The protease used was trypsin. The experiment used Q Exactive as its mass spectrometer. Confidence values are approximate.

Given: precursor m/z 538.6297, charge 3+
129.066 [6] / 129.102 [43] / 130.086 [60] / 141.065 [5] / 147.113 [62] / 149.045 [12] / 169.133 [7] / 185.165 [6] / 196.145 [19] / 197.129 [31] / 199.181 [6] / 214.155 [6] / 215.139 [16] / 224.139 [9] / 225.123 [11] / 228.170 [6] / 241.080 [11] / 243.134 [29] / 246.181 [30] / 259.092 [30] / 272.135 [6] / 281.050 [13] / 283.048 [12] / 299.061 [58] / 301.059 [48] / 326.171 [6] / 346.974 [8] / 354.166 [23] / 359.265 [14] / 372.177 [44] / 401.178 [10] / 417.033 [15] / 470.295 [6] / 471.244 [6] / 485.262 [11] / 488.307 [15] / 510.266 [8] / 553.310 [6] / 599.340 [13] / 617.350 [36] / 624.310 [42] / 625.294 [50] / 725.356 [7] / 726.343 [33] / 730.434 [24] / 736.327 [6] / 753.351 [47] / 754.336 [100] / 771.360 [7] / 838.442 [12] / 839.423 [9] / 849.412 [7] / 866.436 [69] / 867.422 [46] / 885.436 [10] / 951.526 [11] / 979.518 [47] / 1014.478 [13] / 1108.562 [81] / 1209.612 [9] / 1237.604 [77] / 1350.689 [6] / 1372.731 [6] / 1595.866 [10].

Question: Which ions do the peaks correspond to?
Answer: 754.336 [b6-NH3] | 1108.562 [b9-H2O] | 1237.604 [b10-H2O] | 866.436 [b7-H2O] | 147.113 [y1] | 130.086 [y1-NH3] | 625.294 [b5-NH3] | 979.518 [b8-H2O] | 753.351 [b6-H2O] | 867.422 [b7-NH3] | 372.177 [int(IEE)] | 129.102 [y1-H2O] | 624.310 [b5-H2O] | 617.350 [y5] | 246.181 [y2] | 259.092 [int(EE)] | 243.134 [int(LE)] | 730.434 [y6] | 354.166 [b3-NH3] | 215.139 [int(LE-CO)] | 488.307 [y4] | 359.265 [y3] | 599.340 [y5-H2O] | 485.262 [int(ELIE)] | 241.080 [int(EE-H2O)] | 225.123 [b2-NH3] | 401.178 [int(ERD)] | 224.139 [b2-H2O] | 510.266 [b4-NH3] | 771.360 [b6] | 1350.689 [b11-H2O] | 214.155 [a2] | 272.135 [int(RD)] | 1372.731 [y11] | 470.295 [y4-H2O] | 228.170 [y2-H2O] | 471.244 [int(DELI)]

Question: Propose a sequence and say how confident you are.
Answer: QLERDELIEELVK, 0.99